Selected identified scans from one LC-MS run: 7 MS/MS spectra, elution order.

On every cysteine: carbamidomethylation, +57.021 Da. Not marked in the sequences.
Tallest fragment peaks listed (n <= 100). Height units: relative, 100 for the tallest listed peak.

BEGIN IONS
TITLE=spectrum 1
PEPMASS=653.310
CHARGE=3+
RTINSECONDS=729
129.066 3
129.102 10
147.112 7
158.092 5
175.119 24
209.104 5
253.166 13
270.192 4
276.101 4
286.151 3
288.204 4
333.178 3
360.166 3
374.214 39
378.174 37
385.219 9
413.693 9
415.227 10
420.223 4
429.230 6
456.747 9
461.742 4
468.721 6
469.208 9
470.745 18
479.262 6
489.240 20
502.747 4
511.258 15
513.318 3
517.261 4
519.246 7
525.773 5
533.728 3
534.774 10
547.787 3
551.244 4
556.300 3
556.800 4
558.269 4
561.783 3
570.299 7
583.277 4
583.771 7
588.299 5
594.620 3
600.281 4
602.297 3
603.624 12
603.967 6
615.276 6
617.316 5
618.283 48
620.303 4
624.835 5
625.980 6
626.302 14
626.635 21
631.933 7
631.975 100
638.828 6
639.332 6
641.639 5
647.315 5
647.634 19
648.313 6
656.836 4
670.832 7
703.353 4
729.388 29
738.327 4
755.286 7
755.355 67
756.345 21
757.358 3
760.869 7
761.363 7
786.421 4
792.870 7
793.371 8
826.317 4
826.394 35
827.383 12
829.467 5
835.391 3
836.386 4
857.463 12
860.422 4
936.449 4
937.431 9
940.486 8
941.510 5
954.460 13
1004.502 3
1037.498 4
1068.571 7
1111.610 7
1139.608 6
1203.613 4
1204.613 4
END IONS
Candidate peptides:
- LRDKTDGAM[+15.9949]QAHEDAQR (99%)
Fragment matches:
mz,ion
129.066,internal GA
158.092,y1-NH3
175.119,y1
209.104,internal AH
253.166,b2-NH3
270.192,b2
276.101,internal M[+15.9949]Q
286.151,y2-NH3
374.214,y3
378.174,y6++
385.219,b3
413.693,y7++
420.223,b8-H2O++
429.230,b8++
468.721,y8-H2O++
469.208,y8-NH3++
489.240,y4
502.747,b9++
513.318,b4
519.246,y9-CH4SO++
551.244,y9++
558.269,b10-NH3++
583.277,y11-CH4SO++
600.281,y5-H2O
602.297,b11++
615.276,y11++
618.283,y5
647.315,prec-H2O+++
647.634,prec-NH3+++
670.832,b12++
729.388,b6
738.327,y6-NH3
755.355,y6
786.421,b7
792.870,b14++
793.371,b14++ isotope
826.394,y7
857.463,b8
936.449,y8-H2O
937.431,y8-NH3
940.486,b9-CH4SO
954.460,y8
1004.502,b9

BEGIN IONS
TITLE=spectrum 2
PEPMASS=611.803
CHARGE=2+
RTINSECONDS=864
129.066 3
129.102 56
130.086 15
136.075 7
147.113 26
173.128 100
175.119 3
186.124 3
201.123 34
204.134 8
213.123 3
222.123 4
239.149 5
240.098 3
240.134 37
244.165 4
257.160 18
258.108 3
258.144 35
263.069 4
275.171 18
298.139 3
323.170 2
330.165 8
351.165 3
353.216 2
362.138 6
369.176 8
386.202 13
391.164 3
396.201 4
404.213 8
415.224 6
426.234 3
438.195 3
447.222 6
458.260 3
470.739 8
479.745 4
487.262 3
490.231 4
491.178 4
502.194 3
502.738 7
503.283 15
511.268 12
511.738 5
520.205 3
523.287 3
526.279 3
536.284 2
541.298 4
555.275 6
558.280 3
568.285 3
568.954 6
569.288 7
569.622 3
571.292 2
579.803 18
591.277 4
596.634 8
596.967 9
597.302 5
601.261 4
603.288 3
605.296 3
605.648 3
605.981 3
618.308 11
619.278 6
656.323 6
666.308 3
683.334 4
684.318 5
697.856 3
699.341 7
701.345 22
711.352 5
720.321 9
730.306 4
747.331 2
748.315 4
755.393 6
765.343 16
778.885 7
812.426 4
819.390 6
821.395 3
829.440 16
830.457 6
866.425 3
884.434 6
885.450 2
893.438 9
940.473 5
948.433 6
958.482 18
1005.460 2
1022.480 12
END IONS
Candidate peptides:
- SLEKM[+15.9949]DVEQK (99%)
Fragment matches:
mz,ion
129.102,y1-H2O
130.086,y1-NH3
147.113,y1
173.128,a2
201.123,b2
240.098,internal EQ-H2O
257.160,y2-H2O
258.108,internal EQ
258.144,y2-NH3
263.069,internal M[+15.9949]D
275.171,y2
330.165,b3
362.138,internal M[+15.9949]DV
386.202,y3-H2O
391.164,internal KM[+15.9949]D
404.213,y3
415.224,y7-CH4SO++
447.222,y7++
458.260,b4
479.745,y8-CH4SO++
490.231,internal KM[+15.9949]DV
491.178,internal M[+15.9949]DVE
502.738,y8-H2O++
503.283,y4
511.738,y8++
520.205,internal EKM[+15.9949]D
536.284,y9-CH4SO++
541.298,b5-CH4SO
568.285,y9++
579.803,prec-CH4SO++
603.288,prec-NH3++
605.296,b5
618.308,y5
656.323,b6-CH4SO
701.345,y6-CH4SO
720.321,b6
747.331,y6-H2O
748.315,y6-NH3
755.393,b7-CH4SO
765.343,y6
819.390,b7
829.440,y7-CH4SO
884.434,b8-CH4SO
893.438,y7
948.433,b8
958.482,y8-CH4SO
1005.460,y8-NH3
1022.480,y8

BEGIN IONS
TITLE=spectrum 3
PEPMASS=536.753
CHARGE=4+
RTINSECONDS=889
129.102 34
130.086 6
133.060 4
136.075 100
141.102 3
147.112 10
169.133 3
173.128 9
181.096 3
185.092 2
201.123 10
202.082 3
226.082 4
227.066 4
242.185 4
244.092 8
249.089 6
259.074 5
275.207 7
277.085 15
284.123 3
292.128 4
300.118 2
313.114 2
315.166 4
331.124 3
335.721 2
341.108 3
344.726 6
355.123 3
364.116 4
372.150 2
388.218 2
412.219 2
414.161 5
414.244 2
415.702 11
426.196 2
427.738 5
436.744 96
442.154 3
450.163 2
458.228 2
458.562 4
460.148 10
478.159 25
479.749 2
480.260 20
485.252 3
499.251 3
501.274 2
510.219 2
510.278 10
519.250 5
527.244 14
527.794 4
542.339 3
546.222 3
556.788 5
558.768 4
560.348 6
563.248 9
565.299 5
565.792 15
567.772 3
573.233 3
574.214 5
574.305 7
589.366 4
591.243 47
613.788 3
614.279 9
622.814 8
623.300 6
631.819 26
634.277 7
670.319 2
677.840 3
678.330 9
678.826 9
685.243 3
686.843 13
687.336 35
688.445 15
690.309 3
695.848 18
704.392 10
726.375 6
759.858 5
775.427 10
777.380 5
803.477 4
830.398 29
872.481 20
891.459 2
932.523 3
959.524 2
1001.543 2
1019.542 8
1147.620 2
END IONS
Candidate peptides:
- M[+15.9949]ESNLYQDQSEDKREKK (99%)
Fragment matches:
mz,ion
129.102,y1-H2O
130.086,y1-NH3
136.075,Y immonium
147.112,y1
202.082,internal SN
244.092,internal QD
249.089,a2
259.074,b2-H2O
275.207,y2
277.085,b2
292.128,internal YQ
300.118,b3-CH4SO
313.114,internal ESN-H2O
315.166,internal SNL
331.124,internal ESN
335.721,y5-H2O++
344.726,y5++
364.116,b3
372.150,internal QDQ
414.161,b4-CH4SO
414.244,internal KRE
450.163,a4
460.148,b4-H2O
478.159,b4
501.274,y8-H2O++
510.278,y8++
527.244,b5-CH4SO
542.339,y4-H2O
560.348,y4
563.248,a5
565.299,y9-H2O++
565.792,y9-NH3++
573.233,b5-H2O
574.214,b5-NH3
574.305,y9++
591.243,b5
622.814,y10-H2O++
631.819,y10++
686.843,y11-H2O++
687.336,y11-NH3++
688.445,y5
690.309,b6-CH4SO
695.848,y11++
777.380,y12++
803.477,y6
1001.543,y8-H2O
1019.542,y8

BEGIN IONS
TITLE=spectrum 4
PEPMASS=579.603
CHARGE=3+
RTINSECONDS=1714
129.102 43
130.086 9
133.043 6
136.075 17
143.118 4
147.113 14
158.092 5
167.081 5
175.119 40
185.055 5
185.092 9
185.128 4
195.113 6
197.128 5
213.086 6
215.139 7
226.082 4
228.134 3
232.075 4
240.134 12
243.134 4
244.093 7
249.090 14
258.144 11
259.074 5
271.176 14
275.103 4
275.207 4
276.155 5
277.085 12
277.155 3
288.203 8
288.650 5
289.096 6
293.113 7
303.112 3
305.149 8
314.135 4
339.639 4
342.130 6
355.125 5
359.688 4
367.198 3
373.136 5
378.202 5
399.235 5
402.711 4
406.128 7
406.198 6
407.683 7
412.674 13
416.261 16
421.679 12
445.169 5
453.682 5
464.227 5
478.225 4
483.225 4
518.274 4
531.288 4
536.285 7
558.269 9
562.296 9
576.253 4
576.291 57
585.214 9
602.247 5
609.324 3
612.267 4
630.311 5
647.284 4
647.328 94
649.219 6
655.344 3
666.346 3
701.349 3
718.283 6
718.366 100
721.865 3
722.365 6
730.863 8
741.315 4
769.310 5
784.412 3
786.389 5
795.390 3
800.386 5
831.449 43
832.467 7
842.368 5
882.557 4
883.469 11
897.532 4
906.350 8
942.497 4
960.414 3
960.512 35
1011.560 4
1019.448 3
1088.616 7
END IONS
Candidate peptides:
- M[+15.9949]EENEKELAACQLR (99%)
Fragment matches:
mz,ion
133.043,C(cam) immonium
158.092,y1-NH3
175.119,y1
185.128,internal LA
213.086,b2-CH4SO
215.139,internal EL-CO
226.082,internal EN-H2O
232.075,internal AC
240.134,internal EK-H2O
243.134,internal EL
244.093,internal EN
249.090,a2
258.144,internal EK
259.074,b2-H2O
271.176,y2-NH3
277.085,b2
288.203,y2
288.650,y4++
289.096,internal CQ
303.112,internal AAC
342.130,b3-CH4SO
355.125,internal EEN-H2O
359.688,y6++
373.136,internal EEN
399.235,y3-NH3
406.128,b3
416.261,y3
445.169,b7-NH3++
453.682,b7++
536.285,y9-NH3++
558.269,prec-CH4SO+++
576.291,y4
585.214,b5-CH4SO
609.324,y10++
630.311,y5-NH3
647.328,y5
649.219,b5
666.346,y11++
701.349,y6-NH3
718.366,y6
721.865,y12-H2O++
730.863,y12++
786.389,y13-H2O++
795.390,y13++
831.449,y7
906.350,b7
942.497,y8-H2O
1019.448,b8

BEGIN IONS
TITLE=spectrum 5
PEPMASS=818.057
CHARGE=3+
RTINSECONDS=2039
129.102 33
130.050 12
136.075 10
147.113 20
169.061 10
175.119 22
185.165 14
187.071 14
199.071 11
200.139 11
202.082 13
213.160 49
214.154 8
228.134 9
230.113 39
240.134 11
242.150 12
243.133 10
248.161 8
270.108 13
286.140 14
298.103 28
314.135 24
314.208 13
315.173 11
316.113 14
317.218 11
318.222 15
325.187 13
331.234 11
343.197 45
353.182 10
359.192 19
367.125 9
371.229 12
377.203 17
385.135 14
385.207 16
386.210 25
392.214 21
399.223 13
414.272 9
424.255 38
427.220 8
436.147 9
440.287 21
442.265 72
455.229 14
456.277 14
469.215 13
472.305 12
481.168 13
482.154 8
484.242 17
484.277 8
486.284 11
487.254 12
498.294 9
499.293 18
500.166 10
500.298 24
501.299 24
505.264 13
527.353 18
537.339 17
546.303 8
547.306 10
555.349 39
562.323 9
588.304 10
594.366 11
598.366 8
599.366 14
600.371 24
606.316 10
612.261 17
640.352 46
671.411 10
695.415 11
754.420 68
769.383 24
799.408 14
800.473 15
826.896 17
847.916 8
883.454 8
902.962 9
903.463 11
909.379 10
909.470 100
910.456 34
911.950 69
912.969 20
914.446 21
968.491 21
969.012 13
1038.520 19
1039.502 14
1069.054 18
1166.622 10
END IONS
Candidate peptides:
- EGESNLGLDLEEKEPGDHERAK (90%)
Fragment matches:
mz,ion
129.102,y1-H2O
147.113,y1
169.061,b2-H2O
187.071,b2
200.139,y2-H2O
270.108,internal PGD
286.140,internal GLD
298.103,b3-H2O
316.113,b3
385.135,b4-H2O
399.223,internal LGLD
455.229,y8++
484.242,internal EKEP
500.166,b5-NH3
612.261,b6-H2O
640.352,y5
769.383,y13++
826.896,y14++
911.950,y16++
968.491,y17++

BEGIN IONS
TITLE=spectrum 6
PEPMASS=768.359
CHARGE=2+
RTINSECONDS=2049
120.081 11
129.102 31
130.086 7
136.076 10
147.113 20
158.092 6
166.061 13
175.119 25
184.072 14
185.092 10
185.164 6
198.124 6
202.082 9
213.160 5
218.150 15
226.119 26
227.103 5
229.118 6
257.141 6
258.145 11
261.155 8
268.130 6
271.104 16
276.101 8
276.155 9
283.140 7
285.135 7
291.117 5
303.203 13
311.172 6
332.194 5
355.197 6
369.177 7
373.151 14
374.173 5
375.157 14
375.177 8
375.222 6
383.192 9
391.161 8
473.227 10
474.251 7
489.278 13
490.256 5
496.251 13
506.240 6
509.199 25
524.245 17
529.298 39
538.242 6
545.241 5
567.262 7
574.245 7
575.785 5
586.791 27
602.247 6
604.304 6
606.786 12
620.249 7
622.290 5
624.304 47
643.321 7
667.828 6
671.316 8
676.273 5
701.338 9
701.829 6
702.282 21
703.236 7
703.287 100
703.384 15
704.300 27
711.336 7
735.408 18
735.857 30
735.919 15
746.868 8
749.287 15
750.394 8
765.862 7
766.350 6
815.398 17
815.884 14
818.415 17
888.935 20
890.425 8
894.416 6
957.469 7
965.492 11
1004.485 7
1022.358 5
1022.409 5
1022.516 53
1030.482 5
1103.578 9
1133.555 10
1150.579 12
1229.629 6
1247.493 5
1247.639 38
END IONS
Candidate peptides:
- [+43.0058]-ASSPQGFDVDRDAK (99%)
Fragment matches:
mz,ion
120.081,F immonium
129.102,y1-H2O
130.086,y1-NH3
147.113,y1
184.072,b2-H2O
202.082,b2
218.150,y2
271.104,b3-H2O
489.278,y4
567.262,y10-NH3++
604.304,y5
624.304,y11++
711.336,y13++
1004.485,y9-H2O

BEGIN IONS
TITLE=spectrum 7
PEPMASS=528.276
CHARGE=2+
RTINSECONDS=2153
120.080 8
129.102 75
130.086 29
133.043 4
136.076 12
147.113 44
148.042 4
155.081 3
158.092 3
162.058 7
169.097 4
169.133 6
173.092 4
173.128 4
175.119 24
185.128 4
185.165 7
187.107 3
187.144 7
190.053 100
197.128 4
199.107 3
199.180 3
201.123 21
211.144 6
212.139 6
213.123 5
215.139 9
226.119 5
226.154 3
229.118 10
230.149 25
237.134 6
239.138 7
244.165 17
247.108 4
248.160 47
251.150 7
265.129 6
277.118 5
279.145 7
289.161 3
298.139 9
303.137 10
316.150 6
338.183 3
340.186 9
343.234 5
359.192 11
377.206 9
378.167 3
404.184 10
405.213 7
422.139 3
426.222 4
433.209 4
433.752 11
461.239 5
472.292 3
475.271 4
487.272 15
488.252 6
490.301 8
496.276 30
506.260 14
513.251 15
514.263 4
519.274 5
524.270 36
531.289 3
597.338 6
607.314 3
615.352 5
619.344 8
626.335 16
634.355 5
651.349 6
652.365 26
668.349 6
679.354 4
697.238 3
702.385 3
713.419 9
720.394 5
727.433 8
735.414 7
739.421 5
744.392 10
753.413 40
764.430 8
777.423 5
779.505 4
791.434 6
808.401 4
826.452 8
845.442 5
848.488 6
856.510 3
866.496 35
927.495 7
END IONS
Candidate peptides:
- [+42.0106]-M[+15.9949]LTKFETK (99%)
Fragment matches:
mz,ion
120.080,F immonium
129.102,y1-H2O
130.086,y1-NH3
147.113,y1
162.058,a1
187.144,internal LT-CO
190.053,b1
197.128,internal LT-H2O
215.139,internal LT
230.149,y2-H2O
239.138,b2-CH4SO
248.160,y2
277.118,internal FE
303.137,b2
340.186,b3-CH4SO
343.234,internal LTK
359.192,y3-H2O
377.206,y3
378.167,internal FET
404.184,b3
405.213,internal KFE
433.752,y7++
490.301,internal LTKF
496.276,prec-CH4SO++
506.260,y4-H2O
519.274,prec-H2O++
524.270,y4
615.352,b5-CH4SO
634.355,y5-H2O
651.349,a5
652.365,y5
679.354,b5
744.392,b6-CH4SO
753.413,y6
845.442,b7-CH4SO
848.488,y7-H2O
866.496,y7

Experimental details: This sample is of Homo sapiens origin. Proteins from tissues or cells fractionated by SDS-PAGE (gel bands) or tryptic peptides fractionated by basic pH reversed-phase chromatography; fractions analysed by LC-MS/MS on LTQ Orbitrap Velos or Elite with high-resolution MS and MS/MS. Recorded for this sample: clinical group: histologically normal; time: fetal; material: gut; extract: basic reversed-phase peptide fractionation; method: basic reversed-phase fractionation, LTQ Orbitrap Elite; fraction: 24. The proteins were cleaved with trypsin. Which fragmentation method? HCD.